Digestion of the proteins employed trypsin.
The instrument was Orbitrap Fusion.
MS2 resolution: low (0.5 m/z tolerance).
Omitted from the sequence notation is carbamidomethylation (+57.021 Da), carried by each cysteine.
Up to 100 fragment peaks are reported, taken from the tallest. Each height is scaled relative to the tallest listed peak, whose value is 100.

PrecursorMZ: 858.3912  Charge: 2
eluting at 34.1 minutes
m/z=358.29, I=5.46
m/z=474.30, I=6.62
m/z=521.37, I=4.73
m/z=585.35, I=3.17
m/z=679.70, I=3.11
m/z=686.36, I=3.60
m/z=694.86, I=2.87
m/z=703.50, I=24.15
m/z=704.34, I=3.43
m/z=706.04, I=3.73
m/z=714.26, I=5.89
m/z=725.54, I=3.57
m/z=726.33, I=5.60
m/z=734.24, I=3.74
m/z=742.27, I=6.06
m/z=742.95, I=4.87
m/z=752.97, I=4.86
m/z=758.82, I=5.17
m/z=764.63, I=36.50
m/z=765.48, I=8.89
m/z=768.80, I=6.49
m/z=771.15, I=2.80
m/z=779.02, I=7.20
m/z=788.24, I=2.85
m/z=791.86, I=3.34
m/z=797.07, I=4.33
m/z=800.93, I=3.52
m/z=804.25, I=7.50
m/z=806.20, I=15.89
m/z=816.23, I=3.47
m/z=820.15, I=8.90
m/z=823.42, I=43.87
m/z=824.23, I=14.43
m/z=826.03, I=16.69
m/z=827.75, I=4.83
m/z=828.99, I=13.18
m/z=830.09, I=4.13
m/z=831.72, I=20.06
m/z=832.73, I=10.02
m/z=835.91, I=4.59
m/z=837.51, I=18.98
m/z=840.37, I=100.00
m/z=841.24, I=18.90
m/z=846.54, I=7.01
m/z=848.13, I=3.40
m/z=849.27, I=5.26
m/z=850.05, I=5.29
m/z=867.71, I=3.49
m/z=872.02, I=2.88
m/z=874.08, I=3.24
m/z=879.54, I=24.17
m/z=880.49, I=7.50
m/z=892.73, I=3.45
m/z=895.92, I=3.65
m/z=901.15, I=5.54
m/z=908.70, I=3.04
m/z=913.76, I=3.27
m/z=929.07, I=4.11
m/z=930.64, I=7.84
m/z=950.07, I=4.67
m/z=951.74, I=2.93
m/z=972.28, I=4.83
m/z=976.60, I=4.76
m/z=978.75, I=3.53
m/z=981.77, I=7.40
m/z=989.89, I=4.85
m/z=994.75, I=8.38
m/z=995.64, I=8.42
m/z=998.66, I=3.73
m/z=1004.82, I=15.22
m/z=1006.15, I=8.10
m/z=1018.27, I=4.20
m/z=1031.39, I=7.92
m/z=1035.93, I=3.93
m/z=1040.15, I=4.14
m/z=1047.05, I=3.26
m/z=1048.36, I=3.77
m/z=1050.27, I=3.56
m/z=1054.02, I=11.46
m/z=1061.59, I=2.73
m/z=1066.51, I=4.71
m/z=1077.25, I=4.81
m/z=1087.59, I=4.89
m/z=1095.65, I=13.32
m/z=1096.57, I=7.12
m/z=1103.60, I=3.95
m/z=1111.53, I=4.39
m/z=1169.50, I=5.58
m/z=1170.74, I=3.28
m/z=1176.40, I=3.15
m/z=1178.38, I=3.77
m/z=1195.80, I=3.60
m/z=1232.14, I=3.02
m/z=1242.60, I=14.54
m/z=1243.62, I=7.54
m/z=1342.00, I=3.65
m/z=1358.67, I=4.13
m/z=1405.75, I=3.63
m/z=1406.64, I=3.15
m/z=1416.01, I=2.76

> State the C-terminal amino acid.
Lysine (K)

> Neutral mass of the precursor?
The value is 1714.768 Da, the product of (m/z − 1.00728) and 2.

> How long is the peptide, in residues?
14 amino acid residues.

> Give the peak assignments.
y4 = 358.29; b3 = 474.30; y5 = 521.37; y12++ = 703.50; b6 = 837.51; y8 = 879.54; y8 isotope = 880.49; y9-H2O = 976.60; y9 = 994.75; y10 = 1095.65; y10 isotope = 1096.57; y11 = 1242.60; y11 isotope = 1243.62; b10 = 1358.67; y12 = 1405.75; y12 isotope = 1406.64

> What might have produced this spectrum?
YFYFTDPNFYGPGK (0.99)